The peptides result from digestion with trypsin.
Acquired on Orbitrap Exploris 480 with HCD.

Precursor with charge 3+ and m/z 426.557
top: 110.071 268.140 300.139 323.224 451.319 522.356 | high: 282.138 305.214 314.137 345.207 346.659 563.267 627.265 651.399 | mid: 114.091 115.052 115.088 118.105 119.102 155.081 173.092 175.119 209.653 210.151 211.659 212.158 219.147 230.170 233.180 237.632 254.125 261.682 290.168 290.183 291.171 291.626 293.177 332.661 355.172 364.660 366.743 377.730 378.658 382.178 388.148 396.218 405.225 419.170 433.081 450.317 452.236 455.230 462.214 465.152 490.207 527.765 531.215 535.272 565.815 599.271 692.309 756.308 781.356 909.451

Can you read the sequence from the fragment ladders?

Taking the precursor at m/z 426.557 with its charge of 3+, we get a neutral mass of 1276.649 Da.

y fragments, read from the C-terminus, starting with one water and one proton (19.018):
y1 451.319: +432.301 = K(+304.21)
y2 522.356: +71.037 = A
y3 651.399: +129.043 = E
Spacing between the final y ion and MH+: 626.26 = a stretch of undetermined residues

b series, N-terminal end first, starting from the mass of a proton (1.007):
b? 419.170: +418.163 = a stretch of undetermined residues
b? 490.207: +71.037 = A
b? 627.265: +137.058 = H
b? 756.308: +129.043 = E
Delta mass, final b ion to full peptide (MH+ minus water): 503.34 = tentatively A + K(+304.21), order unknown

What the steps support is <418.163>AHEAK[+304.2071]; they leave the rest open.

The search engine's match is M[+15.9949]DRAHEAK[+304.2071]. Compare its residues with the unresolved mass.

418.163 Da is M[+15.9949]DR, whose residues add up to 418.163.
Whole peptide: calculated 1276.652 Da, measured 1276.649.

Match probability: 0.99
Interpreted peaks:
- 110.071: imm H
- 261.682: y2²⁺
- 305.214: cleaved tag
- 314.137: b5²⁺
- 355.172: b3-CH4SO
- 378.658: b6²⁺
- 405.225: precursor-CH4SO³⁺
- 419.170: b3
- 451.319: y1
- 462.214: a4
- 490.207: b4
- 522.356: y2
- 563.267: b5-CH4SO
- 565.815: y7²⁺
- 599.271: a5
- 627.265: b5
- 651.399: y3
- 692.309: b6-CH4SO
- 756.308: b6